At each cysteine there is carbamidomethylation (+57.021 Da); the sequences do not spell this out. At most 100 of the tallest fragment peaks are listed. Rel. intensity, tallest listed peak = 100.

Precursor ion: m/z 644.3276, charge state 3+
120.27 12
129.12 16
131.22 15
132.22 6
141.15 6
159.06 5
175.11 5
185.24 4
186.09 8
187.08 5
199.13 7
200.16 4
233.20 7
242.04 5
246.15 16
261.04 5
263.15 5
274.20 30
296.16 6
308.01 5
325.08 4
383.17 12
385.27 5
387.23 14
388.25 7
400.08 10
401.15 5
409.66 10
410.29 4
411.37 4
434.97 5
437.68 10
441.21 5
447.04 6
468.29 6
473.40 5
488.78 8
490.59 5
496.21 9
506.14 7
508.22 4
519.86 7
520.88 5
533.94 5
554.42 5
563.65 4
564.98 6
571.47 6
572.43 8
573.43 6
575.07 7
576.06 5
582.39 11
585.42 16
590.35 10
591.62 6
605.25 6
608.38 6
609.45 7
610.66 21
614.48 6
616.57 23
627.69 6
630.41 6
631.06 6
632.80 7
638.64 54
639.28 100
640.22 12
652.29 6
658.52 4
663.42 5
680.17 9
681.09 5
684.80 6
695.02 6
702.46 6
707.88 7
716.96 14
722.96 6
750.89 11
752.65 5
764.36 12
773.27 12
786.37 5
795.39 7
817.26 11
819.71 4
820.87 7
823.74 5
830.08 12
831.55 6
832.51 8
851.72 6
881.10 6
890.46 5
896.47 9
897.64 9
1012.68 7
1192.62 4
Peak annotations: 175.11 y(1), 246.15 y(2), 383.17 y(3), 496.21 y(4), 609.45 y(5), 795.39 y(7), 896.47 y(8), 585.42 y(11)²⁺, 773.27 y(14)²⁺, 274.20 b(2), 387.23 b(3), 663.42 y(6)-NH3, 764.36 y(14)-NH3²⁺ or y(14)-H2O²⁺, 638.64 p-H2O³⁺, 120.27 immonium F
ID: ICILFDGTDTDALLHAR
Probability correct: 99%
Runners-up: none
Mods: only the fixed ones; Error: -0.5 ppm; Matched intensity: 24%; Residues the ladder does not order: I1-C2, L4-D6, G7-D9, D11-A12

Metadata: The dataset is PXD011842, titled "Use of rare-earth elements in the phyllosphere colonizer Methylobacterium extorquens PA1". Derived from Methylorubrum extorquens PA1. The sample: strain: PA1; material: bacterial cells; setting: in planta (Arabidopsis thaliana phyllosphere). Protein cleavage by trypsin. For these measurements the instrument was Orbitrap Fusion and fragmentation was done by HCD. Expect fragment mass errors of up to 0.5 m/z.